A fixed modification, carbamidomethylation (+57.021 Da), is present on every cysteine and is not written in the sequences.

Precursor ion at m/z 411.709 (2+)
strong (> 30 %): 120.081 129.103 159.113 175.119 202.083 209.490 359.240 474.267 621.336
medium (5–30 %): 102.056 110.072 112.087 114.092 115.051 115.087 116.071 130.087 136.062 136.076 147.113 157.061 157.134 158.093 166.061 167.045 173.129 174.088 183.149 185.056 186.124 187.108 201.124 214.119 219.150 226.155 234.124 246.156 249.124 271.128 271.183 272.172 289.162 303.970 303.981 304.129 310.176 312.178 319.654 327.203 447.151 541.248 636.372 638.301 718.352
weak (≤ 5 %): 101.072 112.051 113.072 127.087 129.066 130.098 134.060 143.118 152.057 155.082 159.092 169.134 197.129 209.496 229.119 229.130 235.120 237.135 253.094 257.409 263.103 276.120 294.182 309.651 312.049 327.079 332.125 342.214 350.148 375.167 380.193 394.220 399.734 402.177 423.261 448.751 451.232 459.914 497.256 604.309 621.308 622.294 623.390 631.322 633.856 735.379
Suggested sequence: SNFDLAR (very strong)
Intensity explained: 38%
Backbone bonds with an ion: 6 of 6
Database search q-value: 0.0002
Taxon: Mus musculus
Peak annotations:
175.119: y1
246.156: y2
359.240: y3
474.267: y4
621.336: y5
735.379: y6
202.083: b2
158.093: y1-NH3
229.130: y2-NH3
342.214: y3-NH3
604.309: y5-NH3
718.352: y6-NH3
185.056: b2-NH3
332.125: b3-NH3
447.151: b4-NH3
174.088: a2
112.087: immonium R-NH3
120.081: immonium F

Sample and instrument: Organism of origin: Mus musculus. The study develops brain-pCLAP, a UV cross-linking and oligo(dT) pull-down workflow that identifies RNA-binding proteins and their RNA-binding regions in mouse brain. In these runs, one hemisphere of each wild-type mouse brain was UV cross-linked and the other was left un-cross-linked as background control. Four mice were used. Digestion: trypsin. Ion dissociation was performed by HCD.